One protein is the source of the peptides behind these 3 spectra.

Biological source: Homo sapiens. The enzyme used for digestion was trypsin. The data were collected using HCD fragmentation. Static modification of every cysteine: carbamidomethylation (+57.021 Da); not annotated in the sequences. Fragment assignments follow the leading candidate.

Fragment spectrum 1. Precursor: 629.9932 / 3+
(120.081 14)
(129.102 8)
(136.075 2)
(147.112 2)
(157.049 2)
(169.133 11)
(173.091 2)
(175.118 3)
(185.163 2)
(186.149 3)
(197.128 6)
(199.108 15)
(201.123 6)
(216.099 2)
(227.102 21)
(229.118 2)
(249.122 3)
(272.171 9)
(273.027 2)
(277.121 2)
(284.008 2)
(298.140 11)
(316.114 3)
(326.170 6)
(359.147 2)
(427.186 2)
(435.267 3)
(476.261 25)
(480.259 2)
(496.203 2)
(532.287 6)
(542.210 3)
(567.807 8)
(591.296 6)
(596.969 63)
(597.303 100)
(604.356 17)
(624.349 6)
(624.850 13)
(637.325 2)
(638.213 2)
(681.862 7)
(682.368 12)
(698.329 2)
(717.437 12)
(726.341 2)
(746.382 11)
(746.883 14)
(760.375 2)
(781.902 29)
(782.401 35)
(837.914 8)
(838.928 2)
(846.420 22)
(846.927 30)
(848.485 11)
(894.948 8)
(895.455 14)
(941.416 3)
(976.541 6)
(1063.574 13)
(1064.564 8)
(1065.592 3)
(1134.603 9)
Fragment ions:
mz,ion
175.118,y1 +R
272.171,y2 +P
476.261,y4 +GF
604.356,y5 +K
717.437,y6 +L
848.485,y7 +M
976.541,y8 +Q
1063.574,y9 +S
532.287,y9++
1134.603,y10 +A
567.807,y10++
624.349,y11++ +L
681.862,y12++ +D
746.382,y13++ +E
781.902,y14++ +A
846.420,y15++ +E
894.948,y16++ +P
596.969,y16+++
197.128,b2 +VP
326.170,b3 +E
480.259,y8-NH3++
837.914,y15-NH3++
169.133,a2
298.140,internal-PEA
316.114,internal-AED
542.210,internal-PEAED
120.081,F immonium
597.303,y16+++ 13C
682.368,y12++ 13C
746.883,y13++ 13C
782.401,y14++ 13C
846.927,y15++ 13C
895.455,y16++ 13C
Sequence: VPEAEDLASQMLKGFPR, 0.99

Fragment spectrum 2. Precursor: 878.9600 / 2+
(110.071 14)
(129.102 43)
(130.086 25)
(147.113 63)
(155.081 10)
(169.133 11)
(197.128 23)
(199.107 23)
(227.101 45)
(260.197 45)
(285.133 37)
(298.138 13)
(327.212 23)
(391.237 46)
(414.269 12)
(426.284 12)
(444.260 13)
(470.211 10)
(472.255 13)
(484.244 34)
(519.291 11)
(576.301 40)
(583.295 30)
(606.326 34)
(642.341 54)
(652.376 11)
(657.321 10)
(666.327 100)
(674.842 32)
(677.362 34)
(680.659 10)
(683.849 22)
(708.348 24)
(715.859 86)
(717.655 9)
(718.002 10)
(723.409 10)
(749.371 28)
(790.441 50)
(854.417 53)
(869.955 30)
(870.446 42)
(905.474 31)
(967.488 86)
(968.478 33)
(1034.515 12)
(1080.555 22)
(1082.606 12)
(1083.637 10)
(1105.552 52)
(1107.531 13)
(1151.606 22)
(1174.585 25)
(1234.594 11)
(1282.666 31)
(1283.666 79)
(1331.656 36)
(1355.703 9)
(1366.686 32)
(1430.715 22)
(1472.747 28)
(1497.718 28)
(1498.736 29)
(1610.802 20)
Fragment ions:
mz,ion
147.113,y1 +K
260.197,y2 +L
391.237,y3 +M
519.291,y4 +Q
606.326,y5 +S
677.362,y6 +A
790.441,y7 +L
905.474,y8 +D
1034.515,y9 +E
1105.552,y10 +A
1234.594,y11 +E
1331.656,y12 +P
666.327,y12++
1430.715,y13 +V
715.859,y13++
327.212,b3 +LGR
426.284,b4 +V
652.376,b6 +PE
723.409,b7 +A
967.488,b9 +ED
484.244,b9++
1080.555,b10 +L
1151.606,b11 +A
576.301,b11++
1366.686,b13 +SQ
683.849,b13++
1497.718,b14 +M
749.371,b14++
1610.802,b15 +L
129.102,y1-H2O
130.086,y1-NH3
657.321,y12-H2O++
674.842,b13-H2O++
869.955,prec-H2O++
870.446,prec-NH3++
169.133,internal-VP-CO
197.128,internal-VP
199.107,internal-PE-CO
227.101,internal-PE
298.138,internal-PEA
Sequence: LGRVPEAEDLASQMLK, 0.90

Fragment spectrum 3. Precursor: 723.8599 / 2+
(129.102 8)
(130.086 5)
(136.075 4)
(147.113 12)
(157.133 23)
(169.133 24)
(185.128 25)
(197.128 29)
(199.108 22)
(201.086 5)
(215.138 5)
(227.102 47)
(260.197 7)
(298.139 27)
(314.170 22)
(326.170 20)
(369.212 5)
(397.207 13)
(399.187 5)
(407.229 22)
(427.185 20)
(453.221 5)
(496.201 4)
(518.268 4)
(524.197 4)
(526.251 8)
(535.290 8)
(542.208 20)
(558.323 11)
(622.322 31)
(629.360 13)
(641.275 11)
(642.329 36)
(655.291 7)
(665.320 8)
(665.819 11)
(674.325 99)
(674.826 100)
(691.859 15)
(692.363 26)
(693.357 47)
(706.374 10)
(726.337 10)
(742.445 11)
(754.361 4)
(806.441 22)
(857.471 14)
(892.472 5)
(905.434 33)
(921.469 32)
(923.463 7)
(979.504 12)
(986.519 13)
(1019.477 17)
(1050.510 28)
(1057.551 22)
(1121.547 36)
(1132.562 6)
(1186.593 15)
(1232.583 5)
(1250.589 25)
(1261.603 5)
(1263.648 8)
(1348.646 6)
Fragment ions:
mz,ion
147.113,y1 +K
260.197,y2 +L
407.229,y3 +M[+15.9949]
535.290,y4 +Q
622.322,y5 +S
693.357,y6 +A
806.441,y7 +L
921.469,y8 +D
1050.510,y9 +E
1121.547,y10 +A
1250.589,y11 +E
674.325,y12++ +P
197.128,b2 +VP
326.170,b3 +E
397.207,b4 +A
526.251,b5 +E
641.275,b6 +D
754.361,b7 +L
129.102,y1-H2O
130.086,y1-NH3
518.268,y4-NH3
558.323,y5-CH4SO
629.360,y6-CH4SO
742.445,y7-CH4SO
857.471,y8-CH4SO
986.519,y9-CH4SO
1057.551,y10-CH4SO
1186.593,y11-CH4SO
1232.583,y11-H2O
642.329,y12-CH4SO++
665.320,y12-H2O++
169.133,a2
369.212,a4
691.859,prec-CH4SO++
157.133,internal-LA-CO
185.128,internal-LA
199.108,internal-PE-CO
201.086,internal-EA
227.102,internal-PE
298.139,internal-PEA
427.185,internal-PEAE
542.208,internal-PEAED
655.291,internal-PEAEDL
665.819,y12-H2O++ 13C
674.826,y12++ 13C
Sequence: VPEAEDLASQM[+15.9949]LK, 0.99

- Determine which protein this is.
  Cyclin-dependent kinase 15 (CDK15, Q96Q40).

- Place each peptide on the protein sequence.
  LGRVPEAEDLASQMLK (354-369), VPEAEDLASQMLK (357-369), VPEAEDLASQMLKGFPR (357-373).

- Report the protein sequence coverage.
  Of the 435 residues in the protein, the peptides cover 20, or 5%.